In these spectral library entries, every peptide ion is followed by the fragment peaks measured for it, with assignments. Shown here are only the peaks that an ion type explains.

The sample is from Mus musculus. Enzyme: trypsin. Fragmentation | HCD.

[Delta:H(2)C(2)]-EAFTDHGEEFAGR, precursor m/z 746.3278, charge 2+
110.071 ... 29.3 = imm H, 120.081 ... 30.0 = imm F, 158.092 ... 9.0 = y1-NH3+, 175.119 ... 25.0 = y1+, 199.107 ... 45.5 = a2+, 227.102 ... 100.0 = b2+, 232.139 ... 9.2 = y2+, 249.122 ... 8.8 = FT internal
303.177 ... 9.9 = y3+, 374.170 ... 23.5 = b3+, 450.241 ... 14.9 = y4+, 451.709 ... 26.0 = y8++, 457.207 ... 11.3 = b4-H2O+, 509.223 ... 12.4 = y9++, 559.745 ... 18.6 = y10++, 579.289 ... 13.7 = y5+
590.241 ... 12.6 = b5+, 633.280 ... 31.7 = y11++, 668.797 ... 11.9 = y12++, 708.324 ... 11.4 = y6+, 727.300 ... 11.4 = b6+, 737.321 ... 45.3 = p-H2O++, 765.351 ... 69.2 = y7+, 902.408 ... 55.8 = y8+
913.364 ... 8.6 = b8+, 1017.435 ... 31.8 = y9+, 1118.481 ... 37.6 = y10+
Certainty: 0.90